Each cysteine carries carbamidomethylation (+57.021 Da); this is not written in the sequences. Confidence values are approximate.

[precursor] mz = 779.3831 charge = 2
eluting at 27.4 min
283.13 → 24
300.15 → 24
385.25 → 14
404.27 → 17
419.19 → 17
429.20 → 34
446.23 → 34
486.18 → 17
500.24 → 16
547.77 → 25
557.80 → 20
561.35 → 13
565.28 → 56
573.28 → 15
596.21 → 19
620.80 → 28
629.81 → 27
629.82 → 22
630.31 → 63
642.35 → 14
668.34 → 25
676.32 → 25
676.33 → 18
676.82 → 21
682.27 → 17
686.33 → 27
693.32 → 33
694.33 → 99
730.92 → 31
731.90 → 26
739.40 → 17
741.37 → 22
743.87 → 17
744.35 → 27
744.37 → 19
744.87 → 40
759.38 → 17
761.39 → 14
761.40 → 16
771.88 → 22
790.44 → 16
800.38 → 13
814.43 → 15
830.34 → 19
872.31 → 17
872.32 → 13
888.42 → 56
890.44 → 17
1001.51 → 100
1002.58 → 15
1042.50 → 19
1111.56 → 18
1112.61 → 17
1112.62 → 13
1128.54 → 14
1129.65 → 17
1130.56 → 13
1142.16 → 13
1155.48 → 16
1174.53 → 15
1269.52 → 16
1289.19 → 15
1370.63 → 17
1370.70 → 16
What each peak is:
b4	429.20
internal-EEQI	500.24
y8²⁺	565.28
y9-H2O²⁺	620.80
y9²⁺	629.81
y10²⁺	694.33
y11²⁺	743.87
y11²⁺ 13C	744.37
y5	759.38
y6	888.42
y7	1001.51
y8-H2O	1111.56
b9	1155.48
y10-NH3	1370.63
First choice: AVEEQIEY(+79.97)LQKK
Est. probability: 99%
Lower-ranked matches: -
Molecular formula: C66H109N16O25P; Monoisotopic mass: 1556.7487 Da; Precursor error: +1.9 ppm; Bond coverage: 8 of 11; Protein: E3 ubiquitin-protein ligase BRE1A (RNF20, Q5VTR2); Measured neutral mass: 1556.752 Da

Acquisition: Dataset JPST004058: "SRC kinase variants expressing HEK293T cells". The sample comes from Homo sapiens. The digestion used trypsin.